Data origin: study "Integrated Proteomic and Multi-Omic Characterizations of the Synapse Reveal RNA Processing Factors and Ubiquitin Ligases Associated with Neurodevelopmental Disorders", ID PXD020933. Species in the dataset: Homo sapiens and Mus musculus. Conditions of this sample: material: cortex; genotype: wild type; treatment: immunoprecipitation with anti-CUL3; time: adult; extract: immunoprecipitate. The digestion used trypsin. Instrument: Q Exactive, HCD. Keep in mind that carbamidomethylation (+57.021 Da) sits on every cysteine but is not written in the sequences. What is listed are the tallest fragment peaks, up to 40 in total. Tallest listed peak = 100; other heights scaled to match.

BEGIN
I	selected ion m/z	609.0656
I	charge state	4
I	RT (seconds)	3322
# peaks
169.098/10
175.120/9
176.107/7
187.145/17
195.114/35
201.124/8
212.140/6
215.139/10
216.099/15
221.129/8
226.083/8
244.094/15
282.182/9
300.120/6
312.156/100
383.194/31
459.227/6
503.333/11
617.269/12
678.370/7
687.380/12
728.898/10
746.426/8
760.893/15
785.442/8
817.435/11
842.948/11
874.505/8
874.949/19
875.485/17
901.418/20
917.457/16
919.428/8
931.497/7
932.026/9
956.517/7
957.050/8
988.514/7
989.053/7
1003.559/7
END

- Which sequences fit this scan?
  LTNENLDLM[+15.9949]EQLEKQDKTVR
Reliability: confident, 99%

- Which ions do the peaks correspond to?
  y1 175.120; y4 503.333; y6 746.426; y7 874.505; y8 1003.559; y11++ 687.380; y12++ 760.893; y13++ 817.435; y14++ 874.949; y15++ 931.497; y16++ 988.514; b2 215.139; y11-H2O++ 678.370; y12-CH4SO++ 728.898; y13-CH4SO++ 785.442; y14-CH4SO++ 842.948; y16-CH4SO++ 956.517; b3-NH3 312.156; a2 187.145; int TV 201.124; int TN 216.099; int NE-H2O 226.083; int NE 244.094

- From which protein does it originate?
  Unconventional myosin-Va (MYO5A, Q9Y4I1, Homo sapiens), residues 1408 to 1427 (not unique: other genes encoding it, 1).